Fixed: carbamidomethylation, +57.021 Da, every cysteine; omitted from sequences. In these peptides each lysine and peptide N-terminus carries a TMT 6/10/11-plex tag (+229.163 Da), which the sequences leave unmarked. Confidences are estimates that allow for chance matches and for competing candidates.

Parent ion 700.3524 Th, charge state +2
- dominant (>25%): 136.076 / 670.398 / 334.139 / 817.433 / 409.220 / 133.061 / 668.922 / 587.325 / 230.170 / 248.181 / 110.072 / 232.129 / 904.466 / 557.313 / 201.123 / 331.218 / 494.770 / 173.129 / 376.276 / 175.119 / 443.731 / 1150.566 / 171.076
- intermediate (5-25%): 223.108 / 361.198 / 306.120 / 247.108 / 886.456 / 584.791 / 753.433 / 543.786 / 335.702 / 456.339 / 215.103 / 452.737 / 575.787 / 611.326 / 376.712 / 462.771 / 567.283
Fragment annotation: 133.061 is y1 | 136.076 is immonium Y | 215.103 is y2-NH3 | 230.170 is cleaved tag | 232.129 is y2 | 331.218 is b1 | 557.313 is b3 | 670.398 is b4 | 753.433 is b5-CH4SO | 817.433 is b5 | 886.456 is b6-H2O | 904.466 is b6 | 1150.566 is b8-H2O
Best match: TPELM[Oxidation]SYTVN
Certainty: confident, 99%
Share of listed intensity explained: 43%
Bonds covered: 7 of 9
Protein match: 2-isopropylmalate synthase (leuA, A0A6P1ZK87)
Position in protein: 441-450
Measured neutral mass: 1398.690 Da
Order not shown by the fragments: P2-E3, Y7-T8

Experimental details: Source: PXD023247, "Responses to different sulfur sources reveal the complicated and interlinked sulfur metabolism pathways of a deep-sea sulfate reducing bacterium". The biological source of the sample is Oceanidesulfovibrio marinus. Sample conditions: run type: fraction series; strain: CS1; material: cells. The proteins were cleaved with trypsin. The spectra come from Q Exactive Plus, and fragmentation was by HCD.